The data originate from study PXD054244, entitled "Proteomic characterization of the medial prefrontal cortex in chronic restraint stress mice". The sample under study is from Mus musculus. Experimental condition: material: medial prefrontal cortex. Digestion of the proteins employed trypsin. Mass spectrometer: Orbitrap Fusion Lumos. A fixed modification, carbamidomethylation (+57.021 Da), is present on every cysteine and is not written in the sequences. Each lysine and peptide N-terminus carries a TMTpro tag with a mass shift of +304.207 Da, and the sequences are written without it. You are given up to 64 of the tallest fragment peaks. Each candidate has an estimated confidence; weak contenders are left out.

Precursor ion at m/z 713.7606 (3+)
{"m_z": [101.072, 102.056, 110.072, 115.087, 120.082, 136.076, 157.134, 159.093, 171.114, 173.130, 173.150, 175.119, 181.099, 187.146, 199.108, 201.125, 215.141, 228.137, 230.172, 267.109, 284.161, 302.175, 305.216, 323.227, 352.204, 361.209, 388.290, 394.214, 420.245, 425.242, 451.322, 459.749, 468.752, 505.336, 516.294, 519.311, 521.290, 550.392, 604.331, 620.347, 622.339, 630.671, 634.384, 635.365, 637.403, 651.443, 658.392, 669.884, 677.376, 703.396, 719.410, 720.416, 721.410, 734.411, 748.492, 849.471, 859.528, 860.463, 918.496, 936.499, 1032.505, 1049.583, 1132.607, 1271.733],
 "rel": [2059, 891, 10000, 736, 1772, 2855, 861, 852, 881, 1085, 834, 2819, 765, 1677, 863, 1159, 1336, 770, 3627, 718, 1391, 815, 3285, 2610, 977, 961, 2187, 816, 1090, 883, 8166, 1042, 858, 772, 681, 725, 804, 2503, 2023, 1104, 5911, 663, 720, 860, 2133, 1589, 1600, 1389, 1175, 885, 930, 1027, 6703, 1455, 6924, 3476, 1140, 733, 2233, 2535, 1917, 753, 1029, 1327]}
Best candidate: DTTVQSLTLQPTVK
Certainty: firm
Modified residues: only the fixed ones
Formula: C82[13C]14H165N19[15N]4O30
Theoretical neutral mass: 2138.2444 Da
Precursor mass error: +7.3 ppm
Matched intensity: 53%
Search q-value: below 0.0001
Organism: Mus musculus
Observed mass: 2138.260 Da
Fragment assignments: 451.32 [y1+], 550.39 [y2+], 651.44 [y3+], 748.49 [y4+], 420.25 [b1+], 521.29 [b2+], 622.34 [b3+], 721.41 [b4+], 849.47 [b5+], 936.50 [b6+], 1049.58 [b7+], 859.53 [y5-NH3+], 604.33 [b3-H2O+], 703.40 [b4-H2O+], 918.50 [b6-H2O+], 171.11 [int. PT-CO], 173.13 [int. TV-CO], 181.10 [int. PT-H2O], 187.15 [int. LT-CO], 199.11 [int. PT], 201.13 [int. TV], 215.14 [int. LT], 228.14 [int. VQ], 284.16 [int. TTV-H2O], 302.18 [int. TTV], 101.07 [Q immonium], 305.22 [tag ion]